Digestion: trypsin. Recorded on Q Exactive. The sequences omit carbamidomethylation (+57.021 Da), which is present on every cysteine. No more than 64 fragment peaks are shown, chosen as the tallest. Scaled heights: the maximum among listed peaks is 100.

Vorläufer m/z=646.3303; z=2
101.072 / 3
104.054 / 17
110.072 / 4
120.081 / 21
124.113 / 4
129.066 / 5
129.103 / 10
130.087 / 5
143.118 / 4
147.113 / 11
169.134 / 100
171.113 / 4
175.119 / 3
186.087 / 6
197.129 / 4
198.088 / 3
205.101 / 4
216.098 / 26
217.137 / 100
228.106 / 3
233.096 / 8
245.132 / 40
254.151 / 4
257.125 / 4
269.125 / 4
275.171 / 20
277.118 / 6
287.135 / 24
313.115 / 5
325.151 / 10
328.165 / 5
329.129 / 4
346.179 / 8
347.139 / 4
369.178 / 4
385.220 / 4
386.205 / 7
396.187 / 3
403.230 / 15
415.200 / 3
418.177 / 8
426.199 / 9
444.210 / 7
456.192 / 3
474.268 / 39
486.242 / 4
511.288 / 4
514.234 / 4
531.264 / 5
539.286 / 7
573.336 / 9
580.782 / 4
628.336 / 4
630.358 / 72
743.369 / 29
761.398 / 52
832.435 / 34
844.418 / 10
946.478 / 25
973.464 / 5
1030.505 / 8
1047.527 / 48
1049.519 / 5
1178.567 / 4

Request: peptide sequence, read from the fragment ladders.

The 2+ precursor at m/z 646.3303 corresponds to a neutral mass of 1290.646 Da.

Start at 19.018 (water plus a proton) and follow the y series from the C-terminus:
y1 147.113: +128.095 = K
y ion 275.171: +128.058 = a mass that would fit Q, or A + G
y ion 403.230: +128.059 = Q
y ion 474.268: +71.038 = A
y ion 573.336: +99.068 = V
y ion 630.358: +57.022 = G
y ion 761.398: +131.040 = M
y ion 832.435: +71.037 = A
y ion 946.478: +114.043 = N
y ion 1047.527: +101.049 = T
y ion 1178.567: +131.040 = M
What is left from the last y ion to MH+: 113.09 = L/I

Here is the b series, read from the N-terminus and starting from a proton (1.007):
b2 245.132: +244.125 = a mass that would fit F + P, or L/I + M
b3 346.179: +101.047 = T
b5 531.264: +185.085 = a mass that would fit A + N, or G + Q

Reading, N- to C-terminus: LMTNAMGVAQ<128.058>K (unresolved stretches are given as masses). Mass does not tell L from I, so L stands for either.

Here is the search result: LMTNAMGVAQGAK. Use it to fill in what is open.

GA weighs 128.059, for the gap of 128.058.
Whole peptide: calculated 1290.642 Da, measured 1290.646.

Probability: 0.99
Labelled peaks: 147.113 y1+; 275.171 y3+; 403.230 y4+; 474.268 y5+; 573.336 y6+; 630.358 y7+; 761.398 y8+; 832.435 y9+; 946.478 y10+; 1047.527 y11+; 1178.567 y12+; 245.132 b2+; 346.179 b3+; 531.264 b5+; 129.103 y1-H2O+; 130.087 y1-NH3+; 385.220 y4-H2O+; 386.205 y4-NH3+; 1030.505 y11-NH3+; 580.782 y12-H2O++; 328.165 b3-H2O+; 514.234 b5-NH3+; 217.137 a2+; 129.066 int. GA; 143.118 int. VA-CO; 171.113 int. VA; 186.087 int. NA; 198.088 int. TN-H2O; 205.101 int. MT-CO; 216.098 int. TN; 233.096 int. MT; 257.125 int. AQG; 269.125 int. TNA-H2O; 287.135 int. TNA; 329.129 int. MTN-H2O; 347.139 int. MTN; 418.177 int. MTNA; 101.072 immonium Q; 104.054 immonium M